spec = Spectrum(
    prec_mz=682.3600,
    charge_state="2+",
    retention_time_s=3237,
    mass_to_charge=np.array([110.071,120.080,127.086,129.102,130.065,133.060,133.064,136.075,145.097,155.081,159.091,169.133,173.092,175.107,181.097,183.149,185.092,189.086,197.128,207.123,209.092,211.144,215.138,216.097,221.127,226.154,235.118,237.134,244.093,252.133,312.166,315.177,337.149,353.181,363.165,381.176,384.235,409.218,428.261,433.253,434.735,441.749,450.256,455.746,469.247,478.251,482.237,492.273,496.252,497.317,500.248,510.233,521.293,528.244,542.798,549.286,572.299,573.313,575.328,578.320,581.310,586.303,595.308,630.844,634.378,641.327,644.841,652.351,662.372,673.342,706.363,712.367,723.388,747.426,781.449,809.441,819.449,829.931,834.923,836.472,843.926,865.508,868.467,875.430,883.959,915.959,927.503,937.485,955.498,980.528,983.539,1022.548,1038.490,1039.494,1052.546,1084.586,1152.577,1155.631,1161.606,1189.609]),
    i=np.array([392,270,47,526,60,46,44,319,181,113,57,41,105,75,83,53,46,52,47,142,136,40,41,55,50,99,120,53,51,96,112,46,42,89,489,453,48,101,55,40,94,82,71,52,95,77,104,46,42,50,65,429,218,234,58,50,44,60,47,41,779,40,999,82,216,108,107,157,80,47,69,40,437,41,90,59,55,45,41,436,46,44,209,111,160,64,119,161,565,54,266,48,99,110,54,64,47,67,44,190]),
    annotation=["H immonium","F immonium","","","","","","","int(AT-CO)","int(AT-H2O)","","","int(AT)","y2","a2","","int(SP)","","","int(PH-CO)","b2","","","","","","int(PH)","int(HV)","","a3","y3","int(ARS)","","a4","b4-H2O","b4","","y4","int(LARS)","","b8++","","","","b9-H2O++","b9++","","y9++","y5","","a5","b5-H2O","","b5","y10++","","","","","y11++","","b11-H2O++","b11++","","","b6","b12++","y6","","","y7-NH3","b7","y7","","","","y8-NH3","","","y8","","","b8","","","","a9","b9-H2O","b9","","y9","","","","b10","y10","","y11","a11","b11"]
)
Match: [-17.0265]-QPATFLARSPHVG
Posterior probability: 0.99
Alternatives: none found
Calculated mass: 1362.7044 Da
Intensity explained: 64%
Backbone bonds with an ion: 11 of 12
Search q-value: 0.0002
Protein: Progranulin (GRN, P28799)
Location: 503-515

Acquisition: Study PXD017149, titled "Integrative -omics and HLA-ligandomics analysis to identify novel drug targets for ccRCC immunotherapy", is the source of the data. Sample species: Homo sapiens. The sample: material: tumor tissue; clinical group: clear cell renal cell carcinoma; extract: HLA class II peptides (Tü39 and L243 immunoprecipitation). No protease was added before measurement. Data were collected with HCD fragmentation on LTQ Orbitrap.